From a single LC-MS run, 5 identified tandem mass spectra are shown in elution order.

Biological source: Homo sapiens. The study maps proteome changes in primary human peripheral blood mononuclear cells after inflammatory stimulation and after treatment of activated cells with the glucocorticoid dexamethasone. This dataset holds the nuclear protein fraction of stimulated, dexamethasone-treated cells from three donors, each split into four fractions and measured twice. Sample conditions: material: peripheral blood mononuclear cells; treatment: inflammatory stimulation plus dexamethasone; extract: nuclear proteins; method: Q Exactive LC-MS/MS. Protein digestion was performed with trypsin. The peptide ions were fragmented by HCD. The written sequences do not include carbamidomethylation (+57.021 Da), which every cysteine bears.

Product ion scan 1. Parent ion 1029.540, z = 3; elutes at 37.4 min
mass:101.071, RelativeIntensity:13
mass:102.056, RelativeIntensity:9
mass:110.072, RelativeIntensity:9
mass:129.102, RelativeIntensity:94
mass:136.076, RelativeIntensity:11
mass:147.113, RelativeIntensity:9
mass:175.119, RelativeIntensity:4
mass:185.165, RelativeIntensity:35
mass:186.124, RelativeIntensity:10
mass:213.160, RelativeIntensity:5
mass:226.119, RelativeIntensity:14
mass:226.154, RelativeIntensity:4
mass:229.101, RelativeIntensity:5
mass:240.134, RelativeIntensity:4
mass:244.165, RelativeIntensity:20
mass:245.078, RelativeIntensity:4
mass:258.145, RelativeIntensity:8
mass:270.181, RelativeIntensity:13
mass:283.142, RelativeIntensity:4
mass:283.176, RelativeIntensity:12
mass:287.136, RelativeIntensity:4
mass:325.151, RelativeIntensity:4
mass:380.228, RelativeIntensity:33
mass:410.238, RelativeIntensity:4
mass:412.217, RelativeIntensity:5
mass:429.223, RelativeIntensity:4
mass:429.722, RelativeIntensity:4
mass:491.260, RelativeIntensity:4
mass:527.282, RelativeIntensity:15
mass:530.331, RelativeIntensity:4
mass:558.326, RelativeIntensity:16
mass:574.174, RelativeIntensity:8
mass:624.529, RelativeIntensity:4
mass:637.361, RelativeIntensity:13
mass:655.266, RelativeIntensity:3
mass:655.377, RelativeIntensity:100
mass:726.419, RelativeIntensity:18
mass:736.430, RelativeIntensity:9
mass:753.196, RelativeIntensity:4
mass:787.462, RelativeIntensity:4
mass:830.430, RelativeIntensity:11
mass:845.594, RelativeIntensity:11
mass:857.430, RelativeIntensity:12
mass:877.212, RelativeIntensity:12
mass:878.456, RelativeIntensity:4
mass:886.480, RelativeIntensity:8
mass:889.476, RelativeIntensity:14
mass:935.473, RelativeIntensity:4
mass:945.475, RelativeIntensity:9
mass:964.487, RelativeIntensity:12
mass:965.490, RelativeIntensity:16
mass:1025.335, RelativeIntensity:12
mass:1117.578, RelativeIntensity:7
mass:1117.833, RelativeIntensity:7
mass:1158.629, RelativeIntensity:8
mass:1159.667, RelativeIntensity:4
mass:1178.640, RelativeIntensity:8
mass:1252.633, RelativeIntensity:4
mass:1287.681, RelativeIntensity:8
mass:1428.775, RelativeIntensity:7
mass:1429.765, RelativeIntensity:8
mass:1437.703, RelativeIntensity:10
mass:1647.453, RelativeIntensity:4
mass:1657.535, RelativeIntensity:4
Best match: VIGANKNQEEEKSGKWEGLVYAPPGKEK at M+1
Estimated confidence: probable, 85%
Next best: -
Molecular formula: C137H217N37O44 | Calculated mass: 3084.5880 Da | Explained intensity: 57% | Backbone bonds with an ion: 9 of 27 | Residues whose order the peaks leave open: V1-I2, A4-W16, G18-V20, P24-E27
What each peak is:
mz,ion
655.377,y6
129.102,y1-H2O
185.165,a2
380.228,int(PPGK)
726.419,y7
558.326,y5
889.476,y8
637.361,y6-H2O
101.071,immonium Q
270.181,b3
964.487,b17(2+)
283.176,b6-H2O(2+)
136.076,immonium Y
147.113,y1
102.056,immonium E
258.145,y2-H2O
1287.681,y12
213.160,b2
412.217,int(PGKE)

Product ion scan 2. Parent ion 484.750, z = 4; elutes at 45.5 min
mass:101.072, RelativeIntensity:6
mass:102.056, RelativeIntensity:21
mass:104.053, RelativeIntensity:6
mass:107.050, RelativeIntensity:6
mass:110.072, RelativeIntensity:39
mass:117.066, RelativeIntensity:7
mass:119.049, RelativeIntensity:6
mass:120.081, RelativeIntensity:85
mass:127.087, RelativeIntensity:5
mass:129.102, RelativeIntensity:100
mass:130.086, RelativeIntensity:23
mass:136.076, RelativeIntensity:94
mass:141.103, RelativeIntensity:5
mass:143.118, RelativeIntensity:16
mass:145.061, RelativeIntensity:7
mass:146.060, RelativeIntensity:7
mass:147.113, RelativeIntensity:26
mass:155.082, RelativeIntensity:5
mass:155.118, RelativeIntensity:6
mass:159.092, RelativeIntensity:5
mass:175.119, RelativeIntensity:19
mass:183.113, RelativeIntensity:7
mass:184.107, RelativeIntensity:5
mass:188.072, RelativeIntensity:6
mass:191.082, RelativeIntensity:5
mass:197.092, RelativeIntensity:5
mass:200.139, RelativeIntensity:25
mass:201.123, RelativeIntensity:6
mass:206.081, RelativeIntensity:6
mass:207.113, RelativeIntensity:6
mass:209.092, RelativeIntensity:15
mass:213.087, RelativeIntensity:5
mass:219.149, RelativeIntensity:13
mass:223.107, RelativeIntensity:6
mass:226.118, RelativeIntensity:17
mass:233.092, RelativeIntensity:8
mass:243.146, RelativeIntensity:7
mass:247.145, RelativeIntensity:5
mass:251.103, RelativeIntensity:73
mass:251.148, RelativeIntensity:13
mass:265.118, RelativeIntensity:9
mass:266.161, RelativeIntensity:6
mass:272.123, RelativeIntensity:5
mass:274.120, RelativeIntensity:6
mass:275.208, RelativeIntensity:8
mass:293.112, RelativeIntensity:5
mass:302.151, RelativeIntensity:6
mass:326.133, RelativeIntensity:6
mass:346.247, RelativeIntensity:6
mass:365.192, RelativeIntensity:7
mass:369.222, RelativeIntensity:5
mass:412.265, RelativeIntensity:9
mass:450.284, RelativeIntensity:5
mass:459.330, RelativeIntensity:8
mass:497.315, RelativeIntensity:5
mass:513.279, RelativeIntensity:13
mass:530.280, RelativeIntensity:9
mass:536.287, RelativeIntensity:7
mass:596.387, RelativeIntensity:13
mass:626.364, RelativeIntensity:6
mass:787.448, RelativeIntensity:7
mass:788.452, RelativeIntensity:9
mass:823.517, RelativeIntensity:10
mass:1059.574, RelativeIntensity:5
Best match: DYN(deam)KYEEGINIHLAKK
Estimated confidence: secure, 98%
Next best: -
Molecular formula: C87H134N22O28 | Calculated mass: 1934.9738 Da | Explained intensity: 50% | Backbone bonds with an ion: 8 of 15 | Residues whose order the peaks leave open: D1-Y5, G8-I9, N10-I11
What each peak is:
mz,ion
129.102,y1-H2O
136.076,immonium Y
251.103,a2
110.072,immonium H
147.113,y1
130.086,y1-NH3
102.056,immonium E
596.387,y5
823.517,y7
412.265,y7(2+)
275.208,y2
459.330,y4
365.192,int(NIH)
346.247,y3
626.364,y11(2+)
497.315,y9(2+)
450.284,int(HLAK)

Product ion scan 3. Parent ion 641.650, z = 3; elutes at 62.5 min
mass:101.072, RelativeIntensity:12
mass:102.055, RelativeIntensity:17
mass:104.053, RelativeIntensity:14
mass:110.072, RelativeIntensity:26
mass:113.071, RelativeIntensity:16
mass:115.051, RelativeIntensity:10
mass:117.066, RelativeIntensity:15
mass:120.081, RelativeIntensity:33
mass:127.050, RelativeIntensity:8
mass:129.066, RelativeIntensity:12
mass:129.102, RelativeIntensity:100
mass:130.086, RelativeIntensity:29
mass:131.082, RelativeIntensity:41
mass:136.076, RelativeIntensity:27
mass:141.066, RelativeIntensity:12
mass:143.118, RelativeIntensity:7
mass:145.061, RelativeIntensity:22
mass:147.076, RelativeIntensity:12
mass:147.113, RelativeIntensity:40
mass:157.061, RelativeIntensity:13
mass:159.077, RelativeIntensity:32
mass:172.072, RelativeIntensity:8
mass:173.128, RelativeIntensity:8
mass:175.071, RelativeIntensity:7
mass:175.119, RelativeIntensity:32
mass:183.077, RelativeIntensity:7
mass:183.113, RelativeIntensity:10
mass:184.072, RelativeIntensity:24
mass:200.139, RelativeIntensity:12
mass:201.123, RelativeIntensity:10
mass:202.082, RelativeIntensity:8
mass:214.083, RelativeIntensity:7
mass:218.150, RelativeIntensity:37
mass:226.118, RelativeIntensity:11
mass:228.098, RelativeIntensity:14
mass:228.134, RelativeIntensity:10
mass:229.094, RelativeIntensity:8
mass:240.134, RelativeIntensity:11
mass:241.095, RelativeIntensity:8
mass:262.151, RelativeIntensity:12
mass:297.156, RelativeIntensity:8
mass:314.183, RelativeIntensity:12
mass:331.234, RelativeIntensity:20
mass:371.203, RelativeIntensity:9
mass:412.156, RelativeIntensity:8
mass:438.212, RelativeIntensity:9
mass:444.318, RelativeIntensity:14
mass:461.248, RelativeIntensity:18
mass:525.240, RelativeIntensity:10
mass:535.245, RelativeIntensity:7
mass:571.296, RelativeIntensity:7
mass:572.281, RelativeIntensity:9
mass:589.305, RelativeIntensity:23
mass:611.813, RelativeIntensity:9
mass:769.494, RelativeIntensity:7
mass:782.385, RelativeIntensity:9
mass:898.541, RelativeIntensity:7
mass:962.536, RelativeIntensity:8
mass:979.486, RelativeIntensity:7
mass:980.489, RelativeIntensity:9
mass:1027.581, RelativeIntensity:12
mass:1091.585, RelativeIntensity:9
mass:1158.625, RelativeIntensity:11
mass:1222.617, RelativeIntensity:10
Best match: ASSGGGGGGLMEEM(ox)NKLLAK
Estimated confidence: probable, 90%
Next best: -
Molecular formula: C78H135N23O29S2 | Calculated mass: 1921.9237 Da | Explained intensity: 53% | Backbone bonds with an ion: 8 of 19 | Residues whose order the peaks leave open: A1-S2, S3-L10, E13-K16
What each peak is:
mz,ion
129.102,y1-H2O
131.082,a2
147.113,y1
218.150,y2
159.077,b2
130.086,y1-NH3
184.072,int(SGG-H2O)
331.234,y3
102.055,immonium E
444.318,y4
104.053,immonium M
228.098,b3-H2O
141.066,b2-H2O
200.139,y2-H2O
1027.581,y9-CH4SO
1158.625,y10-CH4SO
201.123,y2-NH3
1222.617,y10
228.134,int(GGL)
1091.585,y9
611.813,y10(2+)
172.072,int(GGG)
202.082,int(SGG)
229.094,int(GGGG)
962.536,y8
898.541,y8-CH4SO
769.494,y7-CH4SO

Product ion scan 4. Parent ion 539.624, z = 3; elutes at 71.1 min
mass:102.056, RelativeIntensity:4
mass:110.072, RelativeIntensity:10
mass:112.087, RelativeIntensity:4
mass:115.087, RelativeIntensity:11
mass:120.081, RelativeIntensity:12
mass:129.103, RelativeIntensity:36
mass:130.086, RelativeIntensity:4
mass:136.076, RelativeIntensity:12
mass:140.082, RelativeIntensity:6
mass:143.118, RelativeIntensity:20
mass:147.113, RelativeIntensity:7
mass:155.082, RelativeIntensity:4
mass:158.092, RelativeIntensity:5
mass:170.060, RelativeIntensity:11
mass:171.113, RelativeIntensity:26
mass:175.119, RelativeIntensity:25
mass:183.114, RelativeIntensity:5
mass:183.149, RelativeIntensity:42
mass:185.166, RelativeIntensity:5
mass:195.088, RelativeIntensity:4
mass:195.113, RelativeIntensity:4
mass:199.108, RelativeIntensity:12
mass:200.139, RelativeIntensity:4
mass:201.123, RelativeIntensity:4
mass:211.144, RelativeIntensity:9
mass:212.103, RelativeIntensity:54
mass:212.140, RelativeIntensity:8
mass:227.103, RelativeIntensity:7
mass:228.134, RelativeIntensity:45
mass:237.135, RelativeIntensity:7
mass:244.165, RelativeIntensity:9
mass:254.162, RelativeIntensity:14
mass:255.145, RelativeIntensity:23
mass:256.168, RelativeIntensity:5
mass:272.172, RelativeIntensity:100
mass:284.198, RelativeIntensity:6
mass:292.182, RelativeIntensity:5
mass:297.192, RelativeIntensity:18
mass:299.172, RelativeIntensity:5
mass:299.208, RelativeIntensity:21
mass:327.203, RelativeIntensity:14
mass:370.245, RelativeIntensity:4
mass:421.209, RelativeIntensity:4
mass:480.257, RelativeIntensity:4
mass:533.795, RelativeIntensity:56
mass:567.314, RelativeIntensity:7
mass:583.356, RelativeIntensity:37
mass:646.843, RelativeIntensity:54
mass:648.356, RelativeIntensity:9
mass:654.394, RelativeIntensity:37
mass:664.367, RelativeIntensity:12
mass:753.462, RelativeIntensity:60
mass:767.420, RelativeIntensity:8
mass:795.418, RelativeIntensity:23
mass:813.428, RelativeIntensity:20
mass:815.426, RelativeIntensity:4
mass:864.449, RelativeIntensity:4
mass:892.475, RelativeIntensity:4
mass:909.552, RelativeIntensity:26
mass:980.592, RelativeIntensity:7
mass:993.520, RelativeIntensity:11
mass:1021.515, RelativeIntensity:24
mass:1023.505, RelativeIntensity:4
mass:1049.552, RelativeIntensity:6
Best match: GGPLPEPRPLMAEPR
Estimated confidence: probable, 90%
Next best: -
Molecular formula: C71H117N21O20S | Calculated mass: 1615.8504 Da | Explained intensity: 37% | Backbone bonds with an ion: 6 of 14 | Residues whose order the peaks leave open: G1-P3, P5-E6, P7-R8, P9-E13
What each peak is:
mz,ion
272.172,y2
533.795,y9(2+)
212.103,b3
646.843,y11(2+)
175.119,y1
255.145,y2-NH3
795.418,y7-H2O
813.428,y7
254.162,y2-H2O
1049.552,y9-NH3
158.092,y1-NH3
112.087,immonium R-NH3
102.056,immonium E
480.257,int(PEPR)

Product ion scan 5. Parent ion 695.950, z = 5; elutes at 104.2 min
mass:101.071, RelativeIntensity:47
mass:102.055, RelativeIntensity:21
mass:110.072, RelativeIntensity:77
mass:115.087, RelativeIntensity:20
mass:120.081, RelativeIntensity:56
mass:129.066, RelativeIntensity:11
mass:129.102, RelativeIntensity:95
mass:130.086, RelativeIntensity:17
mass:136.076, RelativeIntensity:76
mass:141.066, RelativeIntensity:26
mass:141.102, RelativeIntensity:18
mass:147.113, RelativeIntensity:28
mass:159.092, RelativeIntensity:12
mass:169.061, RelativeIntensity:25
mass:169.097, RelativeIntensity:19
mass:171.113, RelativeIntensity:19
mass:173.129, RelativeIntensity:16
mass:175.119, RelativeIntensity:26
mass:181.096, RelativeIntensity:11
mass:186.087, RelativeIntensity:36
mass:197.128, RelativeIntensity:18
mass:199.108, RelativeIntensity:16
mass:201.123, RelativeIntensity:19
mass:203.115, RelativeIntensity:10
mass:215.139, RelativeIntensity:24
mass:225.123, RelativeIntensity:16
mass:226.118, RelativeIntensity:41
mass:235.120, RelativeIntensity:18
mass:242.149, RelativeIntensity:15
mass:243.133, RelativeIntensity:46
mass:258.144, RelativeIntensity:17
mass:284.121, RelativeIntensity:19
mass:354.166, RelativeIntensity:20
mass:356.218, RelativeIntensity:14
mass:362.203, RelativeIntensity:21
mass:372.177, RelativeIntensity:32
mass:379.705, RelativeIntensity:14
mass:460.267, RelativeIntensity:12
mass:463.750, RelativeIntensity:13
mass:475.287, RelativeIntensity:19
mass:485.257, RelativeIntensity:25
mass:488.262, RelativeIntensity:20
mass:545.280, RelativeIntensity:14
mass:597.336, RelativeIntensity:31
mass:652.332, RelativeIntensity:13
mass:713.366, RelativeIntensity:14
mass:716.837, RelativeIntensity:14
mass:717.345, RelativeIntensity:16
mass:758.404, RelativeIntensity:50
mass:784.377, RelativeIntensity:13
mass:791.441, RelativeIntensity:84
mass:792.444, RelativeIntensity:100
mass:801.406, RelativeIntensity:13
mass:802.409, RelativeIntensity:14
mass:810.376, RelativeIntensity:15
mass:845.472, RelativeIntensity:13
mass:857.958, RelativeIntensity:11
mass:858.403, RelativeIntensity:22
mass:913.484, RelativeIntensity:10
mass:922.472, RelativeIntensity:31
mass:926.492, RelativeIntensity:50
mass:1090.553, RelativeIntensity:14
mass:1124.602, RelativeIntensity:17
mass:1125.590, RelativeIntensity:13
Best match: ANQPPHGVPQLSLYEHFNSPHPTPAPADISQK at M+1
Estimated confidence: probable, 90%
Next best: -
Molecular formula: C156H232N44O47 | Calculated mass: 3473.7117 Da | Explained intensity: 45% | Backbone bonds with an ion: 8 of 31 | Residues whose order the peaks leave open: A1-N2, Q3-V8, P9-H21, P22-T23, P24-A25, P26-D28, S30-Q31
What each peak is:
mz,ion
129.102,y1-H2O
110.072,immonium H
136.076,immonium Y
120.081,immonium F
926.492,y9
758.404,y7
101.071,immonium Q
186.087,b2
147.113,y1
169.061,b2-NH3
102.055,immonium E
362.203,y3
488.262,int(PPHGV)
284.121,int(PAD)
475.287,y4
130.086,y1-NH3
258.144,y2-NH3
1124.602,y11
802.409,b8 iso1
379.705,y7(2+)
463.750,y9(2+)
801.406,b8
784.377,b21(3+)